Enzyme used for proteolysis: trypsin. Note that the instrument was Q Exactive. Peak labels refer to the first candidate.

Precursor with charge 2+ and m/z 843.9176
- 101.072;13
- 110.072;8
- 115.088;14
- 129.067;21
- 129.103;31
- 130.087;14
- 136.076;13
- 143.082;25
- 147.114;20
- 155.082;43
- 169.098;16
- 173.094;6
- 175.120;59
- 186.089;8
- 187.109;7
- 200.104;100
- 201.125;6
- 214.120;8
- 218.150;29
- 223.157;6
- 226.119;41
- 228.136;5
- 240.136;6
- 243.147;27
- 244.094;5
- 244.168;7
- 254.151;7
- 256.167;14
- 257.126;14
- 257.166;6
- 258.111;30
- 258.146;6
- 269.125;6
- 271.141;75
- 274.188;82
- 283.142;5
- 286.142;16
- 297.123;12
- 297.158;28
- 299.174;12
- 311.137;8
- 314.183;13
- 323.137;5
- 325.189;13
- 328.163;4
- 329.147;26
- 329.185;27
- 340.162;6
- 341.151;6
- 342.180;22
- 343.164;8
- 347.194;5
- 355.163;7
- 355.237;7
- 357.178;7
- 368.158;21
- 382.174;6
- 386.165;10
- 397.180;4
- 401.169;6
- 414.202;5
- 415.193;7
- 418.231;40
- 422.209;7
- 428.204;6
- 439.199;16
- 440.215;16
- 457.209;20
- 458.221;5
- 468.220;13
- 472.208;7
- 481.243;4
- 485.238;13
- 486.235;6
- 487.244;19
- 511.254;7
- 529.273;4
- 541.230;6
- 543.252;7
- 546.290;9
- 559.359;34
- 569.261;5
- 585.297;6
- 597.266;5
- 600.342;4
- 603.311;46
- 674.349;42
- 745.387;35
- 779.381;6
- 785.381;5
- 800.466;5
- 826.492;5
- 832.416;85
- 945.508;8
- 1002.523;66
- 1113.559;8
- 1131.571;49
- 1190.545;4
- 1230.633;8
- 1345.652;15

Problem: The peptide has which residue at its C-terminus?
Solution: Residue: lysine (K).

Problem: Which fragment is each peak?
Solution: 101.07 -> a(2), 115.09 -> int AA-CO, 129.07 -> b(2), 129.10 -> y(1)-H2O, 130.09 -> y(1)-NH3, 143.08 -> int AA, 147.11 -> y(1), 186.09 -> int GQ, 200.10 -> b(3), 201.13 -> y(2)-NH3, 214.12 -> int AAA, 218.15 -> y(2), 240.14 -> int GIS-H2O, 243.15 -> a(4), 257.13 -> int AGQ, 258.11 -> int AAD, 258.15 -> int GIS, 271.14 -> b(4), 286.14 -> int ADV, 311.14 -> int QAE-H2O, 314.18 -> a(5), 328.16 -> int AAGQ, 329.15 -> int QAE, 329.19 -> y(3)-H2O, 342.18 -> b(5), 347.19 -> y(3), 357.18 -> int AADV, 386.17 -> int GQAE, 401.17 -> int DVEG, 418.23 -> y(4), 439.20 -> b(6)-H2O, 457.21 -> b(6), 546.29 -> y(5), 585.30 -> y(6)-H2O, 603.31 -> y(6), 674.35 -> y(7), 745.39 -> y(8), 832.42 -> y(9), 945.51 -> y(10), 1002.52 -> y(11), 1113.56 -> y(12)-H2O, 1131.57 -> y(12), 1230.63 -> y(13), 1345.65 -> y(14)

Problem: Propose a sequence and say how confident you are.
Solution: GAAAADVEGISAAGQAEAK (near certain)

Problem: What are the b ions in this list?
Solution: b2, b3, b4, b5 and b6.